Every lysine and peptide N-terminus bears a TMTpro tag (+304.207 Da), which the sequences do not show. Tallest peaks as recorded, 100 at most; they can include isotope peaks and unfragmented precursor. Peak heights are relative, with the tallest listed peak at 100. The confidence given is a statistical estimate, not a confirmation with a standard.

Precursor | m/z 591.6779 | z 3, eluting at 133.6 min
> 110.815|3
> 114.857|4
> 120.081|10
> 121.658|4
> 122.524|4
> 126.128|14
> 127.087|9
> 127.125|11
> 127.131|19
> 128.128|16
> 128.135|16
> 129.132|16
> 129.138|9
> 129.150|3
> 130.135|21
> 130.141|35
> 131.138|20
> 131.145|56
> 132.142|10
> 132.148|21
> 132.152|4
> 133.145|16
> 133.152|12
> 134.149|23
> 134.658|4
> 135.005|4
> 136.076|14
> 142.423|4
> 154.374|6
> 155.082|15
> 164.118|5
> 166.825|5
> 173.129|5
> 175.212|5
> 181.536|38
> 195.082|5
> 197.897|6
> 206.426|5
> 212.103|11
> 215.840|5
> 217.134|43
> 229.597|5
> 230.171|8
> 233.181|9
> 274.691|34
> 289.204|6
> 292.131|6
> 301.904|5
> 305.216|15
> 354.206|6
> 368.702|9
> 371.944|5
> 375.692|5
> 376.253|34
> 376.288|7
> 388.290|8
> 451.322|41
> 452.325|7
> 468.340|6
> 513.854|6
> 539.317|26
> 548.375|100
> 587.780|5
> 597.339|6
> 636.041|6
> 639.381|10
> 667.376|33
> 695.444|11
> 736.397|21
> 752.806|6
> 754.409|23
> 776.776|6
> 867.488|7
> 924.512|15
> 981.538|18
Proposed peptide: AYQSLGGPFPK
Conf.: 0.99
PTMs: only the fixed ones; Molecular formula: C71[13C]14H131N15[15N]4O21; Calculated monoisotopic mass: 1772.0118 Da; Mass error: +0.0 ppm; Intensity explained: 74%; Organism: Mus musculus
Annotated peaks: immonium F at 120.08, reporter at 126.13, GP-CO internal at 127.09, reporter at 127.13, reporter at 127.13, reporter at 128.13, reporter at 128.14, reporter at 129.13, reporter at 129.14, reporter at 130.14, reporter at 130.14, reporter at 131.14, reporter at 131.15, reporter at 132.14, reporter at 132.15, reporter at 132.15, reporter at 133.15, reporter at 133.15, reporter at 134.15, immonium Y at 136.08, GP internal at 155.08, GGP internal at 212.10, y_2++ at 274.69, YQ internal at 292.13, whole tag at 305.22, b_1 at 376.25, y_1 at 451.32, y_1 isotope at 452.33, b_2 at 539.32, y_2 at 548.38, a_3 at 639.38, b_3 at 667.38, y_3 at 695.44, b_4-H2O at 736.40, b_4 at 754.41, b_5 at 867.49, b_6 at 924.51, b_7 at 981.54

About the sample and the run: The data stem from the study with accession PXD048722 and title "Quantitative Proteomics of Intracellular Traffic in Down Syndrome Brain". Organism(s): Mus musculus. Cortex synaptic (Triton-insoluble) fraction; urea/thiourea extraction, barocycler trypsin digestion, TMTpro 16plex labelling, high-pH reversed-phase fractionation with concatenation; nanoLC C18 on Orbitrap Eclipse with FAIMS (CV -45/-60/-75), HCD MS2. Sample details: strain: Ts65Dn x B6C3F1 offspring; material: cerebral cortex synaptic fraction; extract: Triton-insoluble synaptic fraction. Digestion enzyme: trypsin.